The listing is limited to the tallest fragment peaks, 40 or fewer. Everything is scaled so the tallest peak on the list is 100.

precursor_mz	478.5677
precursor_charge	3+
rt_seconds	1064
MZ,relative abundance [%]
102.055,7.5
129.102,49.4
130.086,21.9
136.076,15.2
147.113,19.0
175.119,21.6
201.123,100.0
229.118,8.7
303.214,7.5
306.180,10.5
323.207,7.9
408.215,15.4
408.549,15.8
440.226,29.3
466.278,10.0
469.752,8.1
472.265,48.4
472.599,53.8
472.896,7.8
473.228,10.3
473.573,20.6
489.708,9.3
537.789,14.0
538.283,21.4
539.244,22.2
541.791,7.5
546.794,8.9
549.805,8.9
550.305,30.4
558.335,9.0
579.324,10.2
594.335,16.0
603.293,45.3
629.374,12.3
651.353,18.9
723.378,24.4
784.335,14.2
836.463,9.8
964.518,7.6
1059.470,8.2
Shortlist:
1. DLKVH[Carbamidomethyl]SEEYEK, 85%
2. anything else, 15%
Modifications: carbamidomethylation on H5 | Calculated monoisotopic mass: 1432.6834 Da | Explained intensity: 47% | Bond coverage: 6 of 10 | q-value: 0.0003 | Protein: Mitotic chromosome and X-chromosome-associated protein mix-1 (mix-1, Q09591) | Location: 759-769 | Precursor neutral mass: 1432.681 Da
What each peak is: y1 at 147.113; y6 at 784.335; y7++ at 489.708; y8++ at 539.244; y9++ at 603.293; y10+++ at 440.226; b2 at 229.118; y1-H2O at 129.102; y1-NH3 at 130.086; y8-H2O at 1059.470; a2 at 201.123; p-NH3+++ at 472.896; immonium E at 102.055; immonium Y at 136.076; p-NH3+++ isotope at 473.228

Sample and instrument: The sample originates from Caenorhabditis elegans. Experimental condition: treatment: BS3 cross-linking; dose: 0.5 mM BS3; extract: in-gel trypsin digest of cross-linked bands. Peptides were produced with trypsin as the protease. The instrument used was Orbitrap Ascend.